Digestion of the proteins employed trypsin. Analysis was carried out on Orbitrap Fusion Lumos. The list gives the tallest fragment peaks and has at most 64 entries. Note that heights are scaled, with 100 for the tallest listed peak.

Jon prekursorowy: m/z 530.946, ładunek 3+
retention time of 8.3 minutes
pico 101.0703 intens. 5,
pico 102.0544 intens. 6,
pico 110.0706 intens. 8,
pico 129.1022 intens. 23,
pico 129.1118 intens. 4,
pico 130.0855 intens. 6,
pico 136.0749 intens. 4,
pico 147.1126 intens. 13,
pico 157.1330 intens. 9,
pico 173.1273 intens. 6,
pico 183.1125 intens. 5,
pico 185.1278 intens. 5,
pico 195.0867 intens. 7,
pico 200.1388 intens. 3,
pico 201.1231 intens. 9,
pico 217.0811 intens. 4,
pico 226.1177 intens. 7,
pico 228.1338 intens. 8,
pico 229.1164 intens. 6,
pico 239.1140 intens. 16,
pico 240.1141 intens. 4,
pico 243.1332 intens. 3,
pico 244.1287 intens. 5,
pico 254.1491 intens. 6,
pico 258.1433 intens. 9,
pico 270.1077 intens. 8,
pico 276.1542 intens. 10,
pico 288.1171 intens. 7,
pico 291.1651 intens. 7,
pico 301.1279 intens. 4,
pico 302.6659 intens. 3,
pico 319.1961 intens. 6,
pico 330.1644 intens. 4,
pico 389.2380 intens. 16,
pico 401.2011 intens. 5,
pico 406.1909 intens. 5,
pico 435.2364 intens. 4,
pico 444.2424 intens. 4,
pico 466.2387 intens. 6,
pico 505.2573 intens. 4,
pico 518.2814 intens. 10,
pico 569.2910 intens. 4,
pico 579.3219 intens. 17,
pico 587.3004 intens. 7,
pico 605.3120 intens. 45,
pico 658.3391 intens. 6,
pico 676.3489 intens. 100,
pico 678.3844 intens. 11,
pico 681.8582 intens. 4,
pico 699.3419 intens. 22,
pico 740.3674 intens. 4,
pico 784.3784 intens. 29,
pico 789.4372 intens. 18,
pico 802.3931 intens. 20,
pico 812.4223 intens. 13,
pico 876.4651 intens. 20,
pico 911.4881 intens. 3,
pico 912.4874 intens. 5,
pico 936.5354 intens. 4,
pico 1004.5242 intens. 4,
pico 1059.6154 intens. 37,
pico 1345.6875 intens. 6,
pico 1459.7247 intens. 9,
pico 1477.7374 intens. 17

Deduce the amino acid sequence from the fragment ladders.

The precursor at m/z 530.946, charge 3+, has a neutral mass of 1589.816 Da.

y ions read from the C-terminal end; the starting point is water plus a proton (19.018):
y1 147.1126: +128.0948 = K
y2 276.1542: +129.0416 = E
y3 389.2380: +113.0838 = L/I
y4 518.2814: +129.0434 = E
y5 605.3120: +87.0306 = S
y6 676.3489: +71.0369 = A
y7 789.4372: +113.0883 = L/I
y8 876.4651: +87.0279 = S
y9 1004.5242: +128.0591 = Q
y(n) 1477.7374: +473.2132 = an unassigned stretch
Remainder from the last y ion to MH+: 113.09 = L/I

The b ladder begins at 1.007 (a proton) and is read from the N-terminus:
b2 229.1164: +228.1091 = a gap that may be D + L/I, or E + V, or M + P (this step gives no order)
b(n) 587.3004: +358.1840 = an unassigned stretch
b(n) 802.3931: +215.0927 = a gap that may be N + T, or Q + S (this step gives no order)

Given the precursor mass, the b ion at 229.1164 and the y ion at 1477.7374 break bonds that are 115.02 apart: D

Sequence with mass gaps: LD<gap 358.1840>QSLASELEK. L stands for leucine or isoleucine, which have the same mass.

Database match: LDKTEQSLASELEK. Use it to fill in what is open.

- KTE: calculated 358.185, observed 358.1840
The peptide's calculated mass is 1589.815 Da.

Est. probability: 0.99
Fragment ions: 101.0703: immonium Q, 102.0544: immonium E, 129.1022: y_1-18, 130.0855: y_1-17, 147.1126: y_1, 157.1330: int LA-28, 185.1278: int LA, 201.1231: a_2, 217.0811: int SE, 229.1164: b_2, 243.1332: int EL, 244.1287: int DK, 258.1433: y_2-18, 270.1077: int ASE-18, 276.1542: y_2, 288.1171: int ASE, 330.1644: y_6-17^2, 389.2380: y_3, 401.2011: int LASE, 518.2814: y_4, 569.2910: b_5-18, 587.3004: b_5, 605.3120: y_5, 658.3391: b_12^2, 676.3489: y_6, 681.8582: y_12^2, 784.3784: b_7-18, 789.4372: y_7, 802.3931: b_7, 876.4651: y_8, 1004.5242: y_9, 1345.6875: y_12-17, 1459.7247: y_13-18, 1477.7374: y_13